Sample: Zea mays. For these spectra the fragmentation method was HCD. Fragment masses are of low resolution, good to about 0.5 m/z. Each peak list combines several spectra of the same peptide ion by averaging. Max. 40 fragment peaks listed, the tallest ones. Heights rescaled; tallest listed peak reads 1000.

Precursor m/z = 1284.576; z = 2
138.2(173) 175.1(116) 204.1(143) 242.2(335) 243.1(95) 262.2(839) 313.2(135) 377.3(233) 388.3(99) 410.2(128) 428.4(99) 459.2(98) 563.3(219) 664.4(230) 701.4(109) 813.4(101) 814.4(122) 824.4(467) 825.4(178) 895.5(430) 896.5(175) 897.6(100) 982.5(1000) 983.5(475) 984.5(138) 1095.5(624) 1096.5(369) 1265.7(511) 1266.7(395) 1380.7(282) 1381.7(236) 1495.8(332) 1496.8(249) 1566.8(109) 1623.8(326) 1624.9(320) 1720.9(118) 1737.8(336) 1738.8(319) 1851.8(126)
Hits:
1. IQASGTC(cam)INGADDGLLSAC(cam)TWDSR (confidence 99%)
Modified residues: carbamidomethylation on C7 and carbamidomethylation on C19 | Elemental formula: C104H166N32O40S2 | Monoisotopic mass: 2567.1381 Da | Order not fixed by the main ion series: I1-Q2, S4-I8, G14-L15
Annotation: y1 at 175.1, b2 at 242.2, y2 at 262.2, b3 at 313.2, y3 at 377.3, y4 at 563.3, y5 at 664.4, b7-NH3 at 701.4, b8-H2O at 813.4, b8-NH3 at 814.4, y6 at 824.4, y6 13C at 825.4, y7 at 895.5, y7 13C at 896.5, y8 at 982.5, y8 13C at 983.5, y9 at 1095.5, y9 13C at 1096.5, y11 at 1265.7, y11 13C at 1266.7, y12 at 1380.7, y12 13C at 1381.7, y13 at 1495.8, y13 13C at 1496.8, y14 at 1566.8, y15 at 1623.8, y15 13C at 1624.9, y16 at 1737.8, y16 13C at 1738.8